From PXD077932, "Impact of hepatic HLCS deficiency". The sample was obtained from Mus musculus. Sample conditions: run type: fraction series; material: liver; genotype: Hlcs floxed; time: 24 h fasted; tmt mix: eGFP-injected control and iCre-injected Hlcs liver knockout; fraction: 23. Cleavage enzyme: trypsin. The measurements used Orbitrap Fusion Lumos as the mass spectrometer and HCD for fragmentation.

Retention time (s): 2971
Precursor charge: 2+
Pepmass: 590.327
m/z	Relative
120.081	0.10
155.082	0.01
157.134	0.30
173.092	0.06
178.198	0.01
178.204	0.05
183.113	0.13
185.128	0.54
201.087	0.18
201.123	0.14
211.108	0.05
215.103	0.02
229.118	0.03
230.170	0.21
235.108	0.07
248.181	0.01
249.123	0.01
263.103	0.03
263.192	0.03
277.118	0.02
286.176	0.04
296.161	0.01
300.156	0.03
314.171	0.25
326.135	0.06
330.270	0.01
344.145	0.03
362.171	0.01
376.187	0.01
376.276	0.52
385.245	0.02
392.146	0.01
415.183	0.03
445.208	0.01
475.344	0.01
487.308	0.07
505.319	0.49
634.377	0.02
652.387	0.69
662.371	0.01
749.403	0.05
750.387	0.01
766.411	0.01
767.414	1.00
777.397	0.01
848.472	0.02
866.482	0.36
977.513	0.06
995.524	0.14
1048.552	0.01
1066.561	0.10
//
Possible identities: {"IAEVDFEK[TMT6plex]": "99%"}
Formula: C51[13C]4H87N10[15N]O17
Backbone bonds with an ion: 7 of 7
Protein: DnaJ homolog subfamily C member 7 (Dnajc7, Q9QYI3)
Protein positions: 148-155
Observed mass: 1178.639 Da
Order not fixed by the main ion series: none
Fragment assignments: imm F (120.081) | a2 (157.134) | int AE-CO (173.092) | b2 (185.128) | int AE (201.087) | int EV-CO (201.123) | int EV-H2O (211.108) | int VD (215.103) | int EV (229.118) | whole tag (230.170) | int DF-CO (235.108) | int FE-CO (249.123) | int DF (263.103) | int FE (277.118) | a3 (286.176) | b3-H2O (296.161) | int AEV (300.156) | b3 (314.171) | int EVD-H2O (326.135) | int EVD (344.145) | int VDF (362.171) | y1 (376.276) | int DFE (392.146) | int AEVD (415.183) | y2-H2O (487.308) | y2 (505.319) | y3-H2O (634.377) | y3 (652.387) | y4-H2O (749.403) | y4-NH3 (750.387) | y4 (767.414) | y5-H2O (848.472) | y5 (866.482) | y6-H2O (977.513) | y6 (995.524) | y7-H2O (1048.552) | y7 (1066.561)